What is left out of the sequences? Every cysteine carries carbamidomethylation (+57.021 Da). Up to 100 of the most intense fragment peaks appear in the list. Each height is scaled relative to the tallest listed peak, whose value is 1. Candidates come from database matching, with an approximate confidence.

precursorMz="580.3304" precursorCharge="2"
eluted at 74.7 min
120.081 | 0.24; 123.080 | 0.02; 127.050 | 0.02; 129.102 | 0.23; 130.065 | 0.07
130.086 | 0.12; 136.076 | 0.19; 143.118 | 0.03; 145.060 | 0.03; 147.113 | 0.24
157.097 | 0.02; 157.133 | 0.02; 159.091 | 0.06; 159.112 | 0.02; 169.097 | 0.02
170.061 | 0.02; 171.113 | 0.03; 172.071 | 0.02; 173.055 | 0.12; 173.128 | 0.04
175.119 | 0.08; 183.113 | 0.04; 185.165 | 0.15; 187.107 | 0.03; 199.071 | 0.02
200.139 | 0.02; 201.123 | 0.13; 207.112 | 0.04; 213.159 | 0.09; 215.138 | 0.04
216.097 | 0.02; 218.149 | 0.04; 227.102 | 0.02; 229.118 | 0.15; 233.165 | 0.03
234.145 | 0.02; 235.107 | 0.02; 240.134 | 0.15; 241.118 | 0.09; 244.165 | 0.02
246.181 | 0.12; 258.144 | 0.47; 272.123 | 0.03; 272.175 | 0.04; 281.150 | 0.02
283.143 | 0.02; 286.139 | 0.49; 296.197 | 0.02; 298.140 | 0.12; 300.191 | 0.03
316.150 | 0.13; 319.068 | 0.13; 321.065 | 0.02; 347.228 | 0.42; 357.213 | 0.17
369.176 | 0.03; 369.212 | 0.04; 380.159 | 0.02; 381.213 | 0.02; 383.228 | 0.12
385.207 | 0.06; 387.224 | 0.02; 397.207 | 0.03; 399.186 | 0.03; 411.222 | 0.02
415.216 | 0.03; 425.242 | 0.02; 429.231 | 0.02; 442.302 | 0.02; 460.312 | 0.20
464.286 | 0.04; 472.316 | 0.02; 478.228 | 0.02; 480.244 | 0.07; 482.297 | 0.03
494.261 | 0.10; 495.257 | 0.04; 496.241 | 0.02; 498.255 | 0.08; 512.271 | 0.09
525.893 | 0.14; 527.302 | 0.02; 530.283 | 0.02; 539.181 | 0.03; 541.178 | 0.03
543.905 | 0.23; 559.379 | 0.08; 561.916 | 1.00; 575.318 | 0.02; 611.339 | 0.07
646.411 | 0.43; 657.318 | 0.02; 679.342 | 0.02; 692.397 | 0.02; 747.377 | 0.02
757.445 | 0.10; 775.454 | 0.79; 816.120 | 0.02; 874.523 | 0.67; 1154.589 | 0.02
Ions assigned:
147.113,y1 +K
246.181,y2 +V
347.228,y3 +T
460.312,y4 +I
559.379,y5 +V
646.411,y6 +S
775.454,y7 +E
874.523,y8 +V
173.055,b2 +N[Deamidated]G
286.139,b3 +I
385.207,b4 +V
129.102,y1-H2O
130.086,y1-NH3
442.302,y4-H2O
757.445,y7-H2O
496.241,b5-H2O
145.060,a2
258.144,a3
357.213,a4
143.118,int(GI-CO)
159.112,int(SV-CO)
169.097,int(SV-H2O)
171.113,int(GI)
173.128,int(TV-CO)
183.113,int(TV-H2O)
185.165,int(IV-CO)
187.107,int(SV)
201.123,int(TV)
213.159,int(IV)
215.138,int(IT)
229.118,int(VE)
298.140,int(VES-H2O)
300.191,int(SVI)
316.150,int(VES)
415.216,int(VESV)
429.231,int(IVES)
Peptide: N[Deamidated]GIVESVITVK
Confidence: near certain, 99%
PTMs: deamidation on N1
Formula: C51H90N12O18
Monoisotopic mass: 1158.6496 Da
Error: -2.9 ppm
Intensity explained: 59%
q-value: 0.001
Protein: Protein MAM3 (MAM3, Q12296)
Organism: Saccharomyces cerevisiae
Neutral mass: 1158.646 Da

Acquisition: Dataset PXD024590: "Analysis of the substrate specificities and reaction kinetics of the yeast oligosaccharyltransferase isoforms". Taxonomy: Saccharomyces cerevisiae. Immunopurified OST complexes (Ost4-1D4 tag) digested by FASP with trypsin; for site occupancy, peptides deglycosylated with EndoH; C18 ZipTip desalting; nanoLC C18 on Q Exactive, HCD data-dependent MS/MS (400–2000 m/z for occupancy, 800–2000 m/z for glycoprofiling). Conditions of this sample: strain: BY4742 derivative; material: purified oligosaccharyltransferase complex; genotype: OST3 complex only (ost6 deletion, OST3 overexpression, OST4-1D4 tag); extract: tryptic peptides, EndoH deglycosylated. Enzymatic digestion was performed using trypsin. The fragmentation method was HCD, and the measurements were made on Q Exactive.